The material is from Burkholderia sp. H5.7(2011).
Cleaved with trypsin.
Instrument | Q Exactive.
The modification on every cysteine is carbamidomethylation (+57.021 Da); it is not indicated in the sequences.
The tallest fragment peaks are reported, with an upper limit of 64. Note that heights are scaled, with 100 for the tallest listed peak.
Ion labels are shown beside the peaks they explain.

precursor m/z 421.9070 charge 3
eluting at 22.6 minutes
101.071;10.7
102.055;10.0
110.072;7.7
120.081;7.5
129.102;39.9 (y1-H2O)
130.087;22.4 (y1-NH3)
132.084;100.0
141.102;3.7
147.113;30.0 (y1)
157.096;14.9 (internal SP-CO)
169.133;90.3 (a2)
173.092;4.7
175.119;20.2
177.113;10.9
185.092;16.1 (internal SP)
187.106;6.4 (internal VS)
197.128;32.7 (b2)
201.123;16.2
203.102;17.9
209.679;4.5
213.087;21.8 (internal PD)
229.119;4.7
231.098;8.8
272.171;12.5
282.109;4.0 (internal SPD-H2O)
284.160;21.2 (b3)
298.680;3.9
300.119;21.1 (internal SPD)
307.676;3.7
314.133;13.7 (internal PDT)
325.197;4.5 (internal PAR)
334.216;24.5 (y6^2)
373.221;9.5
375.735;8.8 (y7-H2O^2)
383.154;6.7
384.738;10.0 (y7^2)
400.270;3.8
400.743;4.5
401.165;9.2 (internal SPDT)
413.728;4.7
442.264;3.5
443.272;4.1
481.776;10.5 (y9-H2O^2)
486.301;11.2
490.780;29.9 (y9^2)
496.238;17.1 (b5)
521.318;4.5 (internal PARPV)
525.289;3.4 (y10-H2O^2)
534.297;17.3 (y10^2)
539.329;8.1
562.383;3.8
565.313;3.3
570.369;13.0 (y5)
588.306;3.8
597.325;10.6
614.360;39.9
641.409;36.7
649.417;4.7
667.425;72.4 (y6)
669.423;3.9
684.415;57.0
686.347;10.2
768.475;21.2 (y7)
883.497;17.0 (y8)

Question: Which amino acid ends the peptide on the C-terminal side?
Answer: K, lysine.

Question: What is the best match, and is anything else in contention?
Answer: PVSPDTPARPVK - firm, 99%

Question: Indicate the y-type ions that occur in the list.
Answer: y1, y5, y6, y7, y8, y9 and y10.

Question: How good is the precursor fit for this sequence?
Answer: Expected m/z 421.9067; deviation +0.7 ppm.